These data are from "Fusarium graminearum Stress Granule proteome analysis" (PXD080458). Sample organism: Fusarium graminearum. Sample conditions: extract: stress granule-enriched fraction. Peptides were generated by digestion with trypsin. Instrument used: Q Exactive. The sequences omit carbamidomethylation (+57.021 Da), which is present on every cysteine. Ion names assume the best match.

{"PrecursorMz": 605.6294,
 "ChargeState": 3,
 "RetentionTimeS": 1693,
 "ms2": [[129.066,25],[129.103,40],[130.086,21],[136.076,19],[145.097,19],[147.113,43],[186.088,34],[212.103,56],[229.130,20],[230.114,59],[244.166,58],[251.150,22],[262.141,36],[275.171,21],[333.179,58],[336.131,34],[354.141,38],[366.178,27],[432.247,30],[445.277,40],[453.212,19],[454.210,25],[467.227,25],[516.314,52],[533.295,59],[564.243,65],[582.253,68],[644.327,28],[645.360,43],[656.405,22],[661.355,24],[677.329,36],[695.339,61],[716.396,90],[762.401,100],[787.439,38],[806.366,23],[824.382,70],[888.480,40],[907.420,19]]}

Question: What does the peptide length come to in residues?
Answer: Residues: 16.

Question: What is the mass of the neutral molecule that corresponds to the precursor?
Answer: Evaluating 3 × (m/z − 1.00728) gives 1813.866 Da.

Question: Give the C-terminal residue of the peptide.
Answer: Lysine, K.

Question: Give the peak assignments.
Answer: 147.113: y1+, 262.141: y2+, 333.179: y3+, 432.247: y4+, 533.295: y5+, 661.355: y6+, 762.401: y7+, 354.141: b3+, 467.227: b4+, 582.253: b5+, 695.339: b6+, 824.382: b7+, 129.103: y1-H2O+, 130.086: y1-NH3+, 644.327: y6-NH3+, 336.131: b3-H2O+, 564.243: b5-H2O+, 677.329: b6-H2O+, 806.366: b7-H2O+, 907.420: b8-H2O+, 454.210: b8-H2O++, 212.103: internal-TQ-H2O, 230.114: internal-TQ, 251.150: internal-HI, 366.178: internal-HID, 453.212: internal-SHID

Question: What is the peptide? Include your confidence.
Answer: {"ESHIDLETQTQTVADK": "secure, 99%"}

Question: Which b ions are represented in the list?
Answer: b3, b4, b5, b6 and b7.

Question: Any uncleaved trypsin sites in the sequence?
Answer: Missed sites: 0.

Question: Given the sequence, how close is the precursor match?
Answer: The error is -1.7 ppm relative to the theoretical m/z of 605.6304.

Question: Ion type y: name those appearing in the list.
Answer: y1, y2, y3, y4, y5, y6 and y7.